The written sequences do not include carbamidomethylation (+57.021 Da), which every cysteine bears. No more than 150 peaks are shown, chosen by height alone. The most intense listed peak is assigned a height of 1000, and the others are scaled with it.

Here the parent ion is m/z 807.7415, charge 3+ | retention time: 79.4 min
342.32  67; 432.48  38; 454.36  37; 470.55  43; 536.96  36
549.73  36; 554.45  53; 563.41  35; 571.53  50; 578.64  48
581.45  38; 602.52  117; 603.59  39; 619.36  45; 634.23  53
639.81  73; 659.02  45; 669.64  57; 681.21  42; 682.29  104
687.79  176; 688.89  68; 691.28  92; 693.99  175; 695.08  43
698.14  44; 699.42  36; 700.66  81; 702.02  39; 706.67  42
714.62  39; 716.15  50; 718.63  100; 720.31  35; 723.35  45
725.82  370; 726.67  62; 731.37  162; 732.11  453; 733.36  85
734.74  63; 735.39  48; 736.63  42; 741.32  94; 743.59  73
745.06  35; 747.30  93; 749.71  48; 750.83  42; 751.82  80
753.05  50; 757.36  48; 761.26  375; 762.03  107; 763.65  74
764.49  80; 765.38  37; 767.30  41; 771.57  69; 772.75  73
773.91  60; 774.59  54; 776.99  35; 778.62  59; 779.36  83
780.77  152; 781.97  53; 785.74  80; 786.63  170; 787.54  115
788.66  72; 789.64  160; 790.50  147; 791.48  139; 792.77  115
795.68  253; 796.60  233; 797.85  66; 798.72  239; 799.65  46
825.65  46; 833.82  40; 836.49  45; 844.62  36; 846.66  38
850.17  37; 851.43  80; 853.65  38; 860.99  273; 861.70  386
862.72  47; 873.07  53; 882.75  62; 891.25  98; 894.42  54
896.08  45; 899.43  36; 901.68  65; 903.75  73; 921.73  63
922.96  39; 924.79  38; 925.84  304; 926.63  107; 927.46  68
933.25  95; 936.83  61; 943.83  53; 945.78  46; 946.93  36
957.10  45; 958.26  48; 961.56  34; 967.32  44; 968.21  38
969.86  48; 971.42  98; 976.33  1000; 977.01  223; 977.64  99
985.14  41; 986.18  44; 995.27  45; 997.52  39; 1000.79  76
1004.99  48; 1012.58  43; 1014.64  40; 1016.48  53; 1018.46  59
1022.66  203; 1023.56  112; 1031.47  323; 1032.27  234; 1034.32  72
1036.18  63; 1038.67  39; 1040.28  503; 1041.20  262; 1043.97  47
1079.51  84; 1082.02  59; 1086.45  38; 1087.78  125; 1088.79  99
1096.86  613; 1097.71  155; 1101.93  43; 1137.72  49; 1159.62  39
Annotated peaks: y11^2 602.52, y14^2 +GFL 761.26, y16^2 +LS 860.99, y17^2 +E 925.84, y18^2 +T 976.33, y19^2 +Q 1040.28, y19^3 693.99, y20^2 +L 1096.86, b14^2 780.77, y9-18 971.42, b6-18 682.29
Sequences that fit: {"DLLQTELSGFLDVQKDADAVDK as its M+1 isotope": "uncertain, 60%", "DLLQ[Deamidated]TELSGFLDVQKDADAVDK": "outside chance, 15%", "DLLQTELSGFLDVQ[Deamidated]KDADAVDK": "outside chance, 5%"}
Neutral mass: 2420.203 Da (M+1 peak)

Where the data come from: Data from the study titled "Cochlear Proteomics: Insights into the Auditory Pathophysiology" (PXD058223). Source organism: Mus musculus. The sample: strain: BALB/c; material: cochlea. Enzyme: trypsin. Instrument = LTQ Orbitrap Velos; fragmentation = CID. Fragment tolerance: 0.5 m/z.